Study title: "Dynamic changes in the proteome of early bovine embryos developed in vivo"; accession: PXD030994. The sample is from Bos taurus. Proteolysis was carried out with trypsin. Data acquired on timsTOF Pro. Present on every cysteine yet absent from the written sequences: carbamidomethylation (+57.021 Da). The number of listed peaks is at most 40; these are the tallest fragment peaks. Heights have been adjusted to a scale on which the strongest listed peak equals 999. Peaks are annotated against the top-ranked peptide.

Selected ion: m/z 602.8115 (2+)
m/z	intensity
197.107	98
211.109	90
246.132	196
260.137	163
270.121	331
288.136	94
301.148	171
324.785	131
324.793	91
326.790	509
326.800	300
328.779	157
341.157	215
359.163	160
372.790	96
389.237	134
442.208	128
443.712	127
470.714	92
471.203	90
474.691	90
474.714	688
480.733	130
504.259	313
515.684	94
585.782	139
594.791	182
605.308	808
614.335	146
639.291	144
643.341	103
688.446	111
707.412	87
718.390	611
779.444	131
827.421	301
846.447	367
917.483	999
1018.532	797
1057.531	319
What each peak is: 389.24 y3 +LEK, 504.26 y4 +D, 605.31 y5 +T, 718.39 y6 +I, 846.45 y7 +Q, 917.48 y8 +A, 1018.53 y9 +T, 359.16 b3 +WTA, 270.12 b2-H2O, 341.16 b3-H2O, 260.14 a2, 301.15 TAQ internal
Assignment: WTAQITDLEK (almost certain, 99%)
Mods: none
Chemical formula: C54H85N13O18
Monoisotopic mass: 1203.6136 Da
Error: -4.2 ppm
Share of listed intensity explained: 51%
Bond coverage: 7 of 9
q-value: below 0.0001
Protein: Huntingtin-interacting protein 1 (HIP1, F1MWF0)
Protein positions: 567-576